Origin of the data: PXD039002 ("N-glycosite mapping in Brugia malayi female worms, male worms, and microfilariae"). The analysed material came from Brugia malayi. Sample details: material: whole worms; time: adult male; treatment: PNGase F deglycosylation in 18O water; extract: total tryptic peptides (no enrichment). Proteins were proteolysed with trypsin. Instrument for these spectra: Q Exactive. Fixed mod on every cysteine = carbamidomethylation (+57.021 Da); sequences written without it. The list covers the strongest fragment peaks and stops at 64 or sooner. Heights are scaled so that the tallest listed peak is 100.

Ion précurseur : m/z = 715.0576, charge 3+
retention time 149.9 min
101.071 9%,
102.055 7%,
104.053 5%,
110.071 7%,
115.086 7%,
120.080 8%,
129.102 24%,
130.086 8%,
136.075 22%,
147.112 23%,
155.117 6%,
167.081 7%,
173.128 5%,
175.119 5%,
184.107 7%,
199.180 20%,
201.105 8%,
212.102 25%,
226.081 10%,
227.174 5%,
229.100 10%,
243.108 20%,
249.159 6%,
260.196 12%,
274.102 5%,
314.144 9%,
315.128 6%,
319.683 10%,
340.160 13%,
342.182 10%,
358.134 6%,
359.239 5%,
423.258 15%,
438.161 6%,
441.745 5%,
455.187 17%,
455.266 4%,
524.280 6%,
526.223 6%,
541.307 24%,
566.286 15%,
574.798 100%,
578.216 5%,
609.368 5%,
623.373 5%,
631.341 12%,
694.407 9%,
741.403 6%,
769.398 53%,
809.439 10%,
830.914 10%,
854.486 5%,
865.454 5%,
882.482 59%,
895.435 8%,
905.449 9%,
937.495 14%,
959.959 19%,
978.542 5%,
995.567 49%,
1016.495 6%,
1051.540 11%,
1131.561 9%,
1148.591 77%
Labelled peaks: 101.071 [immonium Q]; 104.053 [immonium M]; 129.102 [y1-18]; 130.086 [y1-17]; 136.075 [immonium Y]; 147.112 [y1]; 184.107 [int. PN-28]; 199.180 [int. IL-28]; 201.105 [int. PM-28]; 212.102 [int. PN]; 227.174 [int. IL]; 229.100 [int. PM]; 243.108 [int. NQ]; 260.196 [y2]; 274.102 [int. DAS]; 314.144 [int. NQA]; 315.128 [int. QDA]; 319.683 [b6^2+]; 340.160 [int. PNQ]; 342.182 [int. PMI]; 358.134 [int. NQD]; 423.258 [y3]; 441.745 [b8^2+]; 455.187 [int. PNQD]; 455.266 [int. PMIL]; 524.280 [b5-17]; 526.223 [int. PNQDA]; 541.307 [b5]; 566.286 [y10-17^2+]; 574.798 [y10^2+]; 623.373 [y5]; 631.341 [y11^2+]; 694.407 [y6]; 741.403 [a7]; 769.398 [b7]; 809.439 [y7]; 854.486 [a8]; 865.454 [b8-17]; 882.482 [b8]; 937.495 [y8]; 978.542 [b9-17]; 995.567 [b9]; 1051.540 [y9]; 1131.561 [y10-17]; 1148.591 [y10]
Sequences that fit:
1. KVNQAPMILPNQDASIYLK (secure, 99%)
Modified residues: none | Formula: C96H159N25O28S | Precursor error: +0.1 ppm | Intensity explained: 85% | Bonds covered: 13 of 18 | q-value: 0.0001 | Measured neutral mass: 2142.151 Da | Stretches of unproven order: K1-A5, S15-I16